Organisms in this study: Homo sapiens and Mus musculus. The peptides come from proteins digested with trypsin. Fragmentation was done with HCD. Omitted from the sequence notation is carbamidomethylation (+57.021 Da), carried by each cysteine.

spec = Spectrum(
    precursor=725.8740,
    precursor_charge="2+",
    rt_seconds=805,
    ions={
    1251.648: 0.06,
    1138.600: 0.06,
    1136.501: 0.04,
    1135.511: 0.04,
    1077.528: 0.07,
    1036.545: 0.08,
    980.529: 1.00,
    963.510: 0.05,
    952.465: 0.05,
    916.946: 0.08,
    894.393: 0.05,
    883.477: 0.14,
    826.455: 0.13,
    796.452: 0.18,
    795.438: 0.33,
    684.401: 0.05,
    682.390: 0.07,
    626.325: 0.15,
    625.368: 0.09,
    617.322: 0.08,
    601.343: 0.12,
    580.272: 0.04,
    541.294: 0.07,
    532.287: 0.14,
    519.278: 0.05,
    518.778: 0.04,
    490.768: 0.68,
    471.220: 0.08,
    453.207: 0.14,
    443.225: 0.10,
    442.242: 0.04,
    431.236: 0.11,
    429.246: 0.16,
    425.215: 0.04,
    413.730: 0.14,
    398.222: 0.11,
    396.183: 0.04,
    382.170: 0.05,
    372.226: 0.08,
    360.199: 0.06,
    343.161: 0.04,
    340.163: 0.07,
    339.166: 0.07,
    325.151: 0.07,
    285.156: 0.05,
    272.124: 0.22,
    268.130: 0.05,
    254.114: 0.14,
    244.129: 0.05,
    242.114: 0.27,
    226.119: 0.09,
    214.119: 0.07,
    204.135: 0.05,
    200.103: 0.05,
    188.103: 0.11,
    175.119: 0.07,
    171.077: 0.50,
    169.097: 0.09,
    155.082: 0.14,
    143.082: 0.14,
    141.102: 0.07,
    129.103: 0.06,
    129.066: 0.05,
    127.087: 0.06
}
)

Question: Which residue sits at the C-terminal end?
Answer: Residue: arginine (R).

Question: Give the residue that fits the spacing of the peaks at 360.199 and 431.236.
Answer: The two peaks differ by 71.037; this matches alanine (A), residue mass 71.037.

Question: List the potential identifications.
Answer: AGSPGTPGPQGIAGQR, 99%

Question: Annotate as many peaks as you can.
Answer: 127.09 internal PG-CO, 129.07 b2, 155.08 internal PG, 175.12 y1, 188.10 a3, 226.12 internal PQ, 242.11 internal GSP, 340.16 internal GPQG, 343.16 internal SPGT, 360.20 y3, 413.73 y8++, 431.24 y4, 442.24 y9++, 443.23 a6, 453.21 b6-H2O, 471.22 b6, 490.77 y10++, 532.29 y11-H2O++, 541.29 y11++, 601.34 y6, 826.46 y8, 883.48 y9, 963.51 y10-NH3, 980.53 y10, 1138.60 y12

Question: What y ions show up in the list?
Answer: y1, y3, y4, y6, y8, y9, y10, y11 and y12.

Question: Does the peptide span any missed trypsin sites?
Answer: Missed sites: 0.

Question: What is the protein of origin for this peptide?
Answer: Collagen alpha-1(I) chain (Col1a1, P11087, Mus musculus), residues 932 to 947.

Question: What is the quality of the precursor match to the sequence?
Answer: Theoretical m/z 725.8735; mass error +0.7 ppm.